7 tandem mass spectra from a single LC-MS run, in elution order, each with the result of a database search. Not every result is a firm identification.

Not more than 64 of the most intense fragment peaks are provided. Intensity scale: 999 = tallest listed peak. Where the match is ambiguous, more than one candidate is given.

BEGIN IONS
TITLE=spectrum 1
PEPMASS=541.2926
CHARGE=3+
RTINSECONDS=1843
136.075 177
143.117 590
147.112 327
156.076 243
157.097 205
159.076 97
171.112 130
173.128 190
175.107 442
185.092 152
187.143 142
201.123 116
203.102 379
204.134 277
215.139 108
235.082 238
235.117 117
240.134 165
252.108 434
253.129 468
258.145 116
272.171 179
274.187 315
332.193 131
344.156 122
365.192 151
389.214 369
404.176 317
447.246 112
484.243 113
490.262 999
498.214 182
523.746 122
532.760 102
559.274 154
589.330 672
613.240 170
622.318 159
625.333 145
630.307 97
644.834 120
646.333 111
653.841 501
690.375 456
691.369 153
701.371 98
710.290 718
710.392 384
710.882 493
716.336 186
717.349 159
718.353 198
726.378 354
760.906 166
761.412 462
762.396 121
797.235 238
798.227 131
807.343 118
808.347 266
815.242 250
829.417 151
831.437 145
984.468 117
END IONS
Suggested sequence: TTICGKGLSATVTGGQK (99%)
Share of listed intensity explained: 35% | Protein's organism: Zalophus californianus | Precursor neutral mass: 1620.856 Da | Stretches of unproven order: C4-S9, G15-Q16
Assigned peaks: 490.262 y5 | 589.330 y6 | 653.841 y14^2 | 761.412 y8 | 690.375 y7 | 175.107 a2 | 203.102 b2 | 389.214 y4 | 147.112 y1 | 760.906 y16^2 | 185.092 b2-H2O | 332.193 y3 | 344.156 internal TGGQ | 644.834 y14-H2O^2 | 258.145 y2-NH3 | 701.371 y15-H2O^2

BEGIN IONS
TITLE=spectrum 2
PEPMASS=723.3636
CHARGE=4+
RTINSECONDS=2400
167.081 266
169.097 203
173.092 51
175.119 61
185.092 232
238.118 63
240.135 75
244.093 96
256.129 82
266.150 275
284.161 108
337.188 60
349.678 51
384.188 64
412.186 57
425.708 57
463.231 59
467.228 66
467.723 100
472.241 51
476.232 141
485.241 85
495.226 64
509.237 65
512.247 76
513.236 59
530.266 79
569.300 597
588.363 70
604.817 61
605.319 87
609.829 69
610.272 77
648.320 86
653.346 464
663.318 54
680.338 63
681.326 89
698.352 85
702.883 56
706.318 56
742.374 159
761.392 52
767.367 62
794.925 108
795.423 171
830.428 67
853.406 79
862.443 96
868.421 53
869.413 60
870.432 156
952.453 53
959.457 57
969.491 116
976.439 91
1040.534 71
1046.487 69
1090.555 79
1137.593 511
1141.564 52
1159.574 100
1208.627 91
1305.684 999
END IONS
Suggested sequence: QKGDTPASTTAGDAPSVPAPAVQHEESIK via the M+1 peak (90%)
Share of listed intensity explained: 79% | Protein's organism: Zalophus californianus | Precursor neutral mass: 2889.425 Da (M+1 peak) | Stretches of unproven order: Q1-T5, P6-A7, S8-D13, P15-S16, E25-K29
Assigned peaks: 1305.684 y12 | 569.300 y10^2 | 1137.593 y10 | 653.346 y12^2 | 266.150 internal PAP | 167.081 internal PS-H2O | 185.092 internal PS | 169.097 internal PA | 795.423 y15^2 13C | 742.374 y6 | 870.432 y7 | 969.491 y8 | 794.925 y15^2 | 284.161 internal PSV | 244.093 internal AGD | 1208.627 y11 | 681.326 b7-NH3 | 605.319 y5 | 698.352 b7 | 485.241 b10-H2O^2 | 256.129 internal PAS | 530.266 b5 | 853.406 y7-NH3 | 512.247 b5-H2O | 240.135 b2-NH3 | 1040.534 y9 | 830.428 y16^2 | 384.188 b8-H2O^2 | 238.118 internal PAS-H2O | 680.338 b7-H2O | 767.367 b8-H2O | 604.817 y11^2 | 869.413 b9-NH3 | 337.188 internal PAPA | 513.236 b5-NH3 | 412.186 b4-NH3 | 702.883 y13^2 | 868.421 b9-H2O | 952.453 b21-NH3^2 | 173.092 internal TA | 349.678 b7^2

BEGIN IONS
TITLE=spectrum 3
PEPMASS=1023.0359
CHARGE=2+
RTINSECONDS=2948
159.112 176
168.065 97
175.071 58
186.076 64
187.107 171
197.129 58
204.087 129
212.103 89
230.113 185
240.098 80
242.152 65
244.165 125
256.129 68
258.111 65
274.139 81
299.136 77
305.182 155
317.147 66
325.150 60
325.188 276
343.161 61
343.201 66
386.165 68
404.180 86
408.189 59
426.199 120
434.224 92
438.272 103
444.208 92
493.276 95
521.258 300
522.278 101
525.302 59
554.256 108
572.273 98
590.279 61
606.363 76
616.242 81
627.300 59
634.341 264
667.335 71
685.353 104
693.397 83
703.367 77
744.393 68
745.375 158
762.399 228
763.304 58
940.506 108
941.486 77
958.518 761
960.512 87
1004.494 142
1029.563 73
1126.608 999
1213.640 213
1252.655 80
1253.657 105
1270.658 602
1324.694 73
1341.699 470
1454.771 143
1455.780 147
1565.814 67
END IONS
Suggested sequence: SVSSTQLAGSPAPVQLSEGTK via the M+1 peak (99%)
Share of listed intensity explained: 80% | Protein's organism: Zalophus californianus | Precursor neutral mass: 2044.057 Da (M+1 peak) | Stretches of unproven order: S1-V2, S4-Q6, P13-V14, G19-K21
Assigned peaks: 1126.608 y11 | 958.518 y9 | 1270.658 y13 | 1341.699 y14 | 521.258 y5 | 325.188 internal PVQ | 634.341 y6 | 762.399 y7 | 1213.640 y12 | 230.113 internal TQ | 159.112 a2 | 187.107 b2 | 745.375 y7-NH3 | 305.182 y3 | 1455.780 y15 13C | 1454.771 y15 | 940.506 y9-H2O | 1253.657 y13-H2O 13C | 685.353 b7-H2O | 438.272 internal PVQL | 572.273 b6-H2O | 493.276 internal PAPVQ | 434.224 y4 | 444.208 b5-H2O | 212.103 internal TQ-H2O | 404.180 internal SSTQ | 274.139 b3 | 1252.655 y13-H2O | 703.367 b7 | 941.486 y9-NH3 | 299.136 internal STQ-H2O | 606.363 internal PAPVQL | 1029.563 y10 | 256.129 b3-H2O | 744.393 y7-H2O | 1565.814 y16-NH3 | 317.147 internal STQ | 242.152 internal QL | 343.161 b4-H2O | 590.279 b6 | 525.302 internal PVQLS | 197.129 internal PV | 175.071 internal SS

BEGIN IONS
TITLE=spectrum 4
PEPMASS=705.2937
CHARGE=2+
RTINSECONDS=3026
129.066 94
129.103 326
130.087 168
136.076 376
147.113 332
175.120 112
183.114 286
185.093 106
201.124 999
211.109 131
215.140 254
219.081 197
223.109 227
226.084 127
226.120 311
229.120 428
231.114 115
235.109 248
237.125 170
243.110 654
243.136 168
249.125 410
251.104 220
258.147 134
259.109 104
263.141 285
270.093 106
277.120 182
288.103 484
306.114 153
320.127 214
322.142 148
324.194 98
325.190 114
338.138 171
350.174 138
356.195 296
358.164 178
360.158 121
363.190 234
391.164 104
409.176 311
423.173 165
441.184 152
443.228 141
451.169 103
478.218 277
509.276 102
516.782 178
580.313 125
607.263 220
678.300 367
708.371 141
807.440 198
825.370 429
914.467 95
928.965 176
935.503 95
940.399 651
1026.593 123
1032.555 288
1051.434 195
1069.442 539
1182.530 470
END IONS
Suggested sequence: LEDEDEQGWC(cam)K via the M+1 peak (35%)
Precursor neutral mass: 1408.573 Da (M+1 peak)
Assigned peaks: 678.300 y5 | 147.113 y1 | 129.103 y1-H2O | 215.140 a2 | 1051.434 y8 | 358.164 b3 | 130.087 y1-NH3 | 243.136 b2

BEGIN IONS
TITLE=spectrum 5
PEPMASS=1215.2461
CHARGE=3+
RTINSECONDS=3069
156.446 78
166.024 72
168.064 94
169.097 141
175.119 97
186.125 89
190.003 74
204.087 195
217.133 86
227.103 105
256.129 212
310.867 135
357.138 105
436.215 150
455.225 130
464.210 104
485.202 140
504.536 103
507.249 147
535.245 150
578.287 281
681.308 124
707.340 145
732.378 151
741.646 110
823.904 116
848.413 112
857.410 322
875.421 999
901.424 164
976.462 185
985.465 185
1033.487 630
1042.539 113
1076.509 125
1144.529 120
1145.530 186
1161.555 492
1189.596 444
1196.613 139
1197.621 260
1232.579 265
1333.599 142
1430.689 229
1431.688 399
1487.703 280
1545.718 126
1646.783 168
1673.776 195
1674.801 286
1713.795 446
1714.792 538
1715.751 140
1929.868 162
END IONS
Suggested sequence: FPAAAPHTGPELPSGDGAPASPEGPTAQGTPAEAASSSR via the M+2 peak (90%)
Share of listed intensity explained: 69% | Protein's organism: Zalophus californianus | Precursor neutral mass: 3642.716 Da (M+2 peak) | Stretches of unproven order: F1-E11, P13-G15, G17-A18, P19-S21, P22-E23, G24-T26, P31-A32
Assigned peaks: 875.421 y9 | 1033.487 y11 | 1714.792 y18 13C | 1161.555 y12 | 1713.795 y18 | 1189.596 b12 | 1431.688 b15 13C | 857.410 y18^2 | 578.287 y6 | 1487.703 y16 | 1232.579 y13 | 1430.689 b15 | 256.129 internal TGP | 1673.776 b18 | 1145.530 y12-NH3 13C | 976.462 y10 | 436.215 y4 | 507.249 y5 | 707.340 y7 | 169.097 internal PA | 455.225 internal PTAQG | 1545.718 b16 | 1076.509 b11 | 1144.529 y12-NH3 | 848.413 y18-H2O^2 | 357.138 internal PSGD | 227.103 internal PE | 175.119 y1 | 217.133 a2

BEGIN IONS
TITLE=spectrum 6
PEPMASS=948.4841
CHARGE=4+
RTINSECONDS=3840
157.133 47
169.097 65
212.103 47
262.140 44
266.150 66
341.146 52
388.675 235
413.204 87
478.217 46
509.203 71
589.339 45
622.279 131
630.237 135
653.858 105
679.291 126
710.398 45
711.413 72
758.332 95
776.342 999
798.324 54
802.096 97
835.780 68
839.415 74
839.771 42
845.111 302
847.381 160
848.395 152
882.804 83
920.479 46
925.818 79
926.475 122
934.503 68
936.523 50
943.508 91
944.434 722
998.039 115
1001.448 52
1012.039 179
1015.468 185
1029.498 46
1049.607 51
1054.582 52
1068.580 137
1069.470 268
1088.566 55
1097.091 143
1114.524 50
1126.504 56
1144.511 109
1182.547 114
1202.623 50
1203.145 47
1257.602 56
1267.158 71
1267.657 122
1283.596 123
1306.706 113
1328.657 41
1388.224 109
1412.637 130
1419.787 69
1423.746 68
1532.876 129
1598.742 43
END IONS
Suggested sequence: LAQELRPQIQELLHSEHLGPNELEAPAPGGSSEDK via the M+1 peak (99%)
Share of listed intensity explained: 72% | Protein's organism: Zalophus californianus | Precursor neutral mass: 3789.907 Da (M+1 peak) | Stretches of unproven order: L1-R6, P7-Q8, H14-E16, P20-N21, G29-S31, S32-E33, D34-K35
Assigned peaks: 776.342 y8 | 944.434 y10 | 845.111 b22^3 | 388.675 y8^2 | 1015.468 y11 | 1012.039 b17^2 | 847.381 y9 | 1097.091 b19^2 | 1068.580 b18^2 | 1532.876 b13 | 679.291 y7 | 1267.657 b22^2 13C | 1306.706 b11 | 1388.224 b24^2 | 1144.511 y12 | 653.858 b11^2 | 802.096 b21^3 | 758.332 y8-H2O | 943.508 b16^2 | 882.804 b23^3 | 925.818 b24^3 | 711.413 b6 | 1267.158 b22^2 | 1419.787 b12 | 1423.746 b25^2 | 934.503 b16-H2O^2 | 266.150 internal PAP | 169.097 internal AP | 1126.504 y12-H2O | 1257.602 y13 | 1088.566 b19-NH3^2 | 341.146 internal PNE | 1049.607 b9 | 936.523 b8 | 212.103 internal PN | 157.133 a2 | 478.217 y4 | 589.339 b10^2 | 710.398 b12^2 | 262.140 y2

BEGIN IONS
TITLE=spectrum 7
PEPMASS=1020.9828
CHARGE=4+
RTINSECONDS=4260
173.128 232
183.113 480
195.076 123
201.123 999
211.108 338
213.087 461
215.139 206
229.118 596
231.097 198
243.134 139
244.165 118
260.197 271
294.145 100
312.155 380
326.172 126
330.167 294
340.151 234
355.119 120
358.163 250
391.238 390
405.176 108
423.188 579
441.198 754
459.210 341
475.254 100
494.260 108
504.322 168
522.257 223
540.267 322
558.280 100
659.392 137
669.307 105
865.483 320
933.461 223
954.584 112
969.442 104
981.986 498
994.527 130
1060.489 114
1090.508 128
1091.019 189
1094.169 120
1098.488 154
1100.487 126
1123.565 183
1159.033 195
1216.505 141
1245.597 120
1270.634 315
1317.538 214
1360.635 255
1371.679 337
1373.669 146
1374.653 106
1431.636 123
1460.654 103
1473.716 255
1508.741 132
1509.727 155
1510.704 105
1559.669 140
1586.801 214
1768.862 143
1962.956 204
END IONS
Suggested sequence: EVETVELTSTNMEWLHGC(cam)PPPYHTFEEPTYIMLK via the M+2 peak (95%)
Share of listed intensity explained: 64% | Protein's organism: Zalophus californianus | Precursor neutral mass: 4079.902 Da (M+2 peak) | Stretches of unproven order: E1-V2, E6-L15, G17-C18, P21-Y22, P28-Y30, L33-K34
Assigned peaks: 201.123 a2 | 441.198 b4-H2O | 229.118 b2 | 981.986 y16^2 | 213.087 internal ET-H2O | 391.238 y3 | 459.210 b4 | 211.108 b2-H2O | 1371.679 y11 | 540.267 b5-H2O | 865.483 y7 | 1270.634 y10 | 330.167 a3 | 260.197 y2 | 358.163 b3 | 340.151 b3-H2O | 933.461 y15^2 | 215.139 internal LT | 1962.956 y16 | 231.097 internal ET | 1159.033 y19^2 | 1091.019 y18^2 13C | 1123.565 y9 | 504.322 y4 | 1098.488 b19-H2O^2 | 1768.862 y14 | 243.134 internal EL | 1508.741 y12 | 994.527 y8 | 1090.508 y18^2 | 355.119 internal HGC(cam) | 669.307 b6-H2O | 558.280 b5 | 475.254 internal PTYI

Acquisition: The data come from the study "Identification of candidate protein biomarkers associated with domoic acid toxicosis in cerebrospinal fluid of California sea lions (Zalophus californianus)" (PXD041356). Sample from Zalophus californianus. Experimental condition: material: cerebrospinal fluid; setting: stranded animals in rehabilitation, collected post-mortem. The protein sample was treated with trypsin for digestion. MS/MS acquired on Orbitrap Fusion Lumos.